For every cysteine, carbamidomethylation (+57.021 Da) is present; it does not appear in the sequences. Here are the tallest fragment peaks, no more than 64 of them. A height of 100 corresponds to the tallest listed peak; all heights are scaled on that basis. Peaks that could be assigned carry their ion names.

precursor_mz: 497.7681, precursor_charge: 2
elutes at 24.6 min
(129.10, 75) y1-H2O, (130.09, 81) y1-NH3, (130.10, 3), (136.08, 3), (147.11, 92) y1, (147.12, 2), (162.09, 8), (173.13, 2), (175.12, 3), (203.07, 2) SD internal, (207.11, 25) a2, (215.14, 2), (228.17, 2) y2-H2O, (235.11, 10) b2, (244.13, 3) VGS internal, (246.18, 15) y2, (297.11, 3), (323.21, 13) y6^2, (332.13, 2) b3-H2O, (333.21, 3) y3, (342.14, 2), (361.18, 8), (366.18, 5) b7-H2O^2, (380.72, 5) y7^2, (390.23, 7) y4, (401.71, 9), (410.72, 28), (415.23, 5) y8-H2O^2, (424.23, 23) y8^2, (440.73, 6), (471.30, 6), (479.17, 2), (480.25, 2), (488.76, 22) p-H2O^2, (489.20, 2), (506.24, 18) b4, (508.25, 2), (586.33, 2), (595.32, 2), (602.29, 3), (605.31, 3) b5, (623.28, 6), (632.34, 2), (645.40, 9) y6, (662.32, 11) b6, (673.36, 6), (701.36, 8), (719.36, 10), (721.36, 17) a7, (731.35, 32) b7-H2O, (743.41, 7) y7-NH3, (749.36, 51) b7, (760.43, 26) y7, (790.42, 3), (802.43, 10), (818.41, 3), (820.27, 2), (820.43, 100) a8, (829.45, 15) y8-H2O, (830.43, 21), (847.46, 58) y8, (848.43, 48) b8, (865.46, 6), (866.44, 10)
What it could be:
1) FSDRVGSVK: 99%
Modified residues: none; Formula: C43H71N13O14; Monoisotopic mass: 993.5243 Da; Share of listed intensity explained: 81%; Organism: Homo sapiens; Neutral mass: 993.522 Da; Specificity: one end was not made by the enzyme; Order not fixed by the main ion series: none

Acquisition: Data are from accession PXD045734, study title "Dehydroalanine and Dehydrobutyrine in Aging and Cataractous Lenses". The sample was taken from Homo sapiens. Sample details: material: lens fiber cells; extract: urea-insoluble fraction; lens region: outer nucleus. The proteins were cleaved with trypsin. The fragmentation method was HCD, and the measurements were made on Q Exactive.